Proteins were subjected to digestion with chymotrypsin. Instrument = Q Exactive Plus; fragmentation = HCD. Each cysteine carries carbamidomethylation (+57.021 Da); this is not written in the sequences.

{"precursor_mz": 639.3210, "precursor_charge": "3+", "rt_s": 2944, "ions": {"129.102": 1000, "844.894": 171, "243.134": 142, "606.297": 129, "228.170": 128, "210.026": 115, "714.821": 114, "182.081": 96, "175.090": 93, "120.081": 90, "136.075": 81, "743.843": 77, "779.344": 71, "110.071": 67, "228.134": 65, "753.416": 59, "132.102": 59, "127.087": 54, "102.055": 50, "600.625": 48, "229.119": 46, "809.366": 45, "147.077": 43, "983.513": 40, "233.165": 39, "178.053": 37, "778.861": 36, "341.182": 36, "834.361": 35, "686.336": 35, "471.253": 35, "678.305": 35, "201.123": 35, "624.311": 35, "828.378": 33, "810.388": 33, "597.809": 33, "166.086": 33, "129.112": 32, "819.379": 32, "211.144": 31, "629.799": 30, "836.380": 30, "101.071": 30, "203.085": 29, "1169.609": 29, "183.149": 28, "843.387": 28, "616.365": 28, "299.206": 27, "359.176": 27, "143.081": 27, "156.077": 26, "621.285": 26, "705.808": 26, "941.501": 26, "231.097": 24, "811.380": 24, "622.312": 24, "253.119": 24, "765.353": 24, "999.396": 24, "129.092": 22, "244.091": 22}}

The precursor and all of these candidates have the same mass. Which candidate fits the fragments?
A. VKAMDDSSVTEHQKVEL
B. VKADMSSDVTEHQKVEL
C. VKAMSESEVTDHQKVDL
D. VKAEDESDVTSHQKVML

A, i.e. VKAMDDSSVTEHQKVEL. Matches (b and y ions) = 14 for A, 12 for B, 6 for C and 5 for D.

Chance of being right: 0.99
What each peak is:
101.071 imm(Q)
102.055 imm(E)
110.071 imm(H)
132.102 y1
211.144 b2-NH3
228.170 b2
243.134 y2-H2O
299.206 b3
606.297 y16^3
616.365 y5
686.336 y12^2
705.808 b13-H2O^2
714.821 b13^2
743.843 y13^2
753.416 y6
778.861 b14^2
809.366 y14^2
834.361 b8
836.380 y15-NH3^2
844.894 y15^2
983.513 y8
1169.609 y10